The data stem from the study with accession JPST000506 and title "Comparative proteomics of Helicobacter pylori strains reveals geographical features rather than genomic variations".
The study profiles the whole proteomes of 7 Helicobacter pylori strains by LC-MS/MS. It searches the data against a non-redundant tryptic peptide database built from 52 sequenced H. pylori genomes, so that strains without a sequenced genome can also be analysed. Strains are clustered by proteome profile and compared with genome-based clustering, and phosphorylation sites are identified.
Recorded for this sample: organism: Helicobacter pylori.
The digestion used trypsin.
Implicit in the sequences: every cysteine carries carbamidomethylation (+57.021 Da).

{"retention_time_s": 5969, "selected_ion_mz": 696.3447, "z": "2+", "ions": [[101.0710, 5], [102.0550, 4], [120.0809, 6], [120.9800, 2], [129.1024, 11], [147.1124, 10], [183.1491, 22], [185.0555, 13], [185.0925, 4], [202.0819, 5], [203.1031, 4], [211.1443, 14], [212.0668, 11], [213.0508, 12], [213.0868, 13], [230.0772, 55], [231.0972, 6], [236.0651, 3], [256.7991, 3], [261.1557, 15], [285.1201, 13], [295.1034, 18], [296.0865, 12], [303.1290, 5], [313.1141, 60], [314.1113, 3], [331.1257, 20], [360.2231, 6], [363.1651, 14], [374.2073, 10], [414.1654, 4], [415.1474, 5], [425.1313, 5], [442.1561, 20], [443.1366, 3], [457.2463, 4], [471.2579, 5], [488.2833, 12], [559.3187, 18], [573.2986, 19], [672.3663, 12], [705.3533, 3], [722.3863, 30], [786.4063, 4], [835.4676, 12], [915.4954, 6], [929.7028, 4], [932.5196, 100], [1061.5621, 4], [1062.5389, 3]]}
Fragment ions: 932.5196: y8, 313.1141: b3-18, 722.3863: y6, 183.1491: internal-PI-28, 331.1257: b3, 442.1561: b4-18, 573.2986: internal-PIYAQ, 559.3187: y5, 261.1557: y2, 211.1443: internal-PI, 363.1651: internal-YAQ, 185.0555: b2-17, 835.4676: y7, 672.3663: internal-PIYAQV, 488.2833: y4, 129.1024: y1-18, 147.1124: y1, 374.2073: internal-PIY, 915.4954: y8-17, 360.2231: y3, 202.0819: b2, 303.1290: a3, 101.0710: imm(Q), 471.2579: y4-17, 1061.5621: y9, 102.0550: imm(E), 705.3533: y6-17, 443.1366: b4-17
Peptide call: NSEEPIYAQVNK
ID confidence: confident
Alternatives: none
Mods: none
Monoisotopic mass: 1390.6729 Da
Backbone bonds with an ion: 10 of 11
Source protein: Cag pathogenicity island protein 26 (cagA, A0A2Z5W9S7)
Protein positions: 888-899
Species: Helicobacter pylori
Observed mass: 1390.675 Da